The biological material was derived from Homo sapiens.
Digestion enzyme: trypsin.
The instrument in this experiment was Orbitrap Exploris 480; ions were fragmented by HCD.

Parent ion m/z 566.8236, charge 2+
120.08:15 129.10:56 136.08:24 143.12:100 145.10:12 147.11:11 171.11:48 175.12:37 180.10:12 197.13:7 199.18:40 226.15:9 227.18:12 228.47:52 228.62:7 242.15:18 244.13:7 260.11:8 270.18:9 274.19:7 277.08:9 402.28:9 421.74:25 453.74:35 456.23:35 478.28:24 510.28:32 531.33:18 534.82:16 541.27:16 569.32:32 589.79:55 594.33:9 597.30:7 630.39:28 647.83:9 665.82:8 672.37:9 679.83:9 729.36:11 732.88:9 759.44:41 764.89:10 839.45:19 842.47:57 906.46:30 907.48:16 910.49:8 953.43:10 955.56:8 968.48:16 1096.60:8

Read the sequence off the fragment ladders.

The precursor at m/z 566.8236, charge 2+, has a neutral mass of 1131.633 Da.

Start at 19.018 (water plus a proton) and follow the y series from the C-terminus:
y1 175.12: +156.10 = R
y2 274.19: +99.07 = V
y3 402.28: +128.09 = K
y4 531.33: +129.05 = E
y5 630.39: +99.06 = V
y6 759.44: +129.05 = E
y7 906.46: +147.02 = M(+15.99)
From: last y ion; to: whole peptide (MH+); difference: 226.18 = a gap consistent with L/I + L/I

Together the steps give <gap 226.18>M[Oxidation]EVEKVR, with each open stretch written as its mass.

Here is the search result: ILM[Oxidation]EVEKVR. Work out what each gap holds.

Gap 226.18 -> IL (226.168)
The peptide's calculated mass is 1131.632 Da.

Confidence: 0.99
Interpreted peaks:
- 175.12: y_1
- 199.18: a_2
- 227.18: b_2
- 274.19: y_2
- 402.28: y_3
- 421.74: y_7-CH4SO^2
- 453.74: y_7^2
- 478.28: y_8-CH4SO^2
- 510.28: y_8^2
- 531.33: y_4
- 534.82: parent-CH4SO^2
- 630.39: y_5
- 759.44: y_6
- 842.47: y_7-CH4SO
- 906.46: y_7
- 955.56: y_8-CH4SO